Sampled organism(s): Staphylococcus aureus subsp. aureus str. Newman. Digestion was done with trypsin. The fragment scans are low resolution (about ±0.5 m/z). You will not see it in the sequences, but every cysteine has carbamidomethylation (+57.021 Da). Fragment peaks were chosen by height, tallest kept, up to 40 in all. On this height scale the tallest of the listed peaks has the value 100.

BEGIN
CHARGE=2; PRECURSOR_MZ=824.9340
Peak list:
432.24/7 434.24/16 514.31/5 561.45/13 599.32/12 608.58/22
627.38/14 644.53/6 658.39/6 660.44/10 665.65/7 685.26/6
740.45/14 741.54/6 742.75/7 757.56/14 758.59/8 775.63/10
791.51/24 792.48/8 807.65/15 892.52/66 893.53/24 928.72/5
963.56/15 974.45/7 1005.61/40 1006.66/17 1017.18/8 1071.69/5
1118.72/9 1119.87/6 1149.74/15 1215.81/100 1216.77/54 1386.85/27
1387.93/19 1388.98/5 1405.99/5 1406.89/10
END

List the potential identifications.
{"VYGNPILTMVEGEVK": "near certain, 99%"}

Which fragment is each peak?
432.24 = y(4) | 434.24 = b(4) | 514.31 = b(5)-NH3 | 561.45 = y(5) | 608.58 = y(11)^2 | 627.38 = b(6)-NH3 | 644.53 = b(6) | 660.44 = y(6) | 665.65 = y(12)^2 | 740.45 = b(7)-NH3 | 741.54 = b(7)-NH3+i | 757.56 = b(7) | 758.59 = b(7)+i | 775.63 = y(14)^2 | 791.51 = y(7) | 792.48 = y(7)+i | 892.52 = y(8) | 893.53 = y(8)+i | 1005.61 = y(9) | 1006.66 = y(9)+i | 1071.69 = b(10)-NH3 | 1118.72 = y(10) | 1119.87 = y(10)+i | 1215.81 = y(11) | 1216.77 = y(11)+i | 1386.85 = y(13) | 1387.93 = y(13)+i